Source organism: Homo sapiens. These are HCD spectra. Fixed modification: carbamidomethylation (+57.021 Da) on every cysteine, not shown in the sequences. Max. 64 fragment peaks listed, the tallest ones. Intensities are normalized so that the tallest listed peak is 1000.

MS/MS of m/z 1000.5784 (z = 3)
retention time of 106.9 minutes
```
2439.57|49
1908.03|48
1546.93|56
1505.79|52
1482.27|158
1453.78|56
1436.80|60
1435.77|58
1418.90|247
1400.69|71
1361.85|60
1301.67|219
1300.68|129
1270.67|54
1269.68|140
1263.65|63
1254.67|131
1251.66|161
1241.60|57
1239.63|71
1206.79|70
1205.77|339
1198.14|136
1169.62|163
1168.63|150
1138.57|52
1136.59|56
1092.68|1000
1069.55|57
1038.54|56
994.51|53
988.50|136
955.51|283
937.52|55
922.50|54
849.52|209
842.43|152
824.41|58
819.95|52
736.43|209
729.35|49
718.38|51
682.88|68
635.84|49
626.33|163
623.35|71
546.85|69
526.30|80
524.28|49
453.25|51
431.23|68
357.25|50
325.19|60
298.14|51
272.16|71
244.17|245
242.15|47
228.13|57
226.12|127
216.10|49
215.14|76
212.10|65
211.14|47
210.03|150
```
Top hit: DEELNKLLGGVTIAQGGVLPNIQAVLLPK - 90%
Modified residues: none
Chemical formula: C135H231N35O41
Monoisotopic mass: 2998.7067 Da
Precursor error: +2.2 ppm
Matched intensity: 62%
Measured neutral mass: 2998.713 Da
Assignments:
- 1092.68: y(10)
- 1205.77: y(11)
- 955.51: b(8)
- 1418.90: y(14)
- 244.17: y(2)
- 1169.62: b(11) 13C
- 626.33: b(12)-18(2+)
- 1251.66: b(12)-18
- 842.43: b(7)
- 1168.63: b(11)
- 1269.68: b(12)
- 215.14: int TI
- 623.35: int PNIQAV
- 546.85: y(10)(2+)
- 682.88: b(13)-18(2+)
- 212.10: int PN
- 325.19: int LPN
- 1361.85: y(13)
- 1435.77: b(14)-18
- 824.41: b(7)-18
- 1069.55: b(10)
- 228.13: int LN
- 1546.93: y(15)
- 1453.78: b(14)
- 937.52: b(8)-18
- 994.51: b(9)-18
- 819.95: b(16)(2+)
- 718.38: b(14)-18(2+)
- 453.25: int PNIQ
- 357.25: y(3)
- 729.35: b(6)
- 524.28: int PNIQA
- 1908.03: b(19)
- 211.14: int LP
- 242.15: int IQ